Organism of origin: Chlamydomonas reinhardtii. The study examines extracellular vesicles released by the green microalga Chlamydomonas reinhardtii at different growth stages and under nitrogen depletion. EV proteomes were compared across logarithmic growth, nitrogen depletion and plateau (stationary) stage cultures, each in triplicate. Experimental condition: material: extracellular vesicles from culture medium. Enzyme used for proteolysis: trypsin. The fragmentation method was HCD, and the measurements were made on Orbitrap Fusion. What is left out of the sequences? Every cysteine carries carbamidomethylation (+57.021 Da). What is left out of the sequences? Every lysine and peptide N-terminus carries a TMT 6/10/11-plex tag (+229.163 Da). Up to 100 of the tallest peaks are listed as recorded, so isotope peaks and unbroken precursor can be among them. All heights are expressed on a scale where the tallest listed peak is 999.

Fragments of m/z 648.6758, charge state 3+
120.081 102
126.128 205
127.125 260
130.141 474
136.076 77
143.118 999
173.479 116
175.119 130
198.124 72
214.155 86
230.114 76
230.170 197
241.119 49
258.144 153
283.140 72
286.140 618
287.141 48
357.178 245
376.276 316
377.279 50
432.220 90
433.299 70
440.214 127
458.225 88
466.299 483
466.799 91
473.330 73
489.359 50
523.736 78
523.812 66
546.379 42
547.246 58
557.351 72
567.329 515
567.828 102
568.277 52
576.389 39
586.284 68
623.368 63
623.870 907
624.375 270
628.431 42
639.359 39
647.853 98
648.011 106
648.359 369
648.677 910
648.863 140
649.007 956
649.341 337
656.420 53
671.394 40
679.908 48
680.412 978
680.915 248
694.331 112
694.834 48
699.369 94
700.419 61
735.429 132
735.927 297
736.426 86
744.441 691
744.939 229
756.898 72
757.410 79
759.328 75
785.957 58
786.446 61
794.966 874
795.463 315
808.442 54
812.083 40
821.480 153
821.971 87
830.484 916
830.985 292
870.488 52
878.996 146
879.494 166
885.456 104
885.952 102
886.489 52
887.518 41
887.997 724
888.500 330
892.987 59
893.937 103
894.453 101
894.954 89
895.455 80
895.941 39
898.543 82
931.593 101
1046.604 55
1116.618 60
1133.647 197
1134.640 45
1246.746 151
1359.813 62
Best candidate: IVDVLEMRPN(+0.98)DAADR (0.75)
Observed mass: 1943.006 Da
Assignments:
precursor+++ iso1	649.01
precursor+++	648.68
tag reporter	130.14
precursor+++ iso2	649.34
tag reporter	127.13
tag reporter	126.13
whole tag	230.17
y1+	175.12
y12++	694.33
b14++	885.46
b14++ iso1	885.95
y4+	432.22
y8++	458.23
b6+	898.54
y9++	523.74
y7+	759.33
b11++	756.90
b3+	557.35
y5+	547.25
b4+	656.42
y12++ iso1	694.83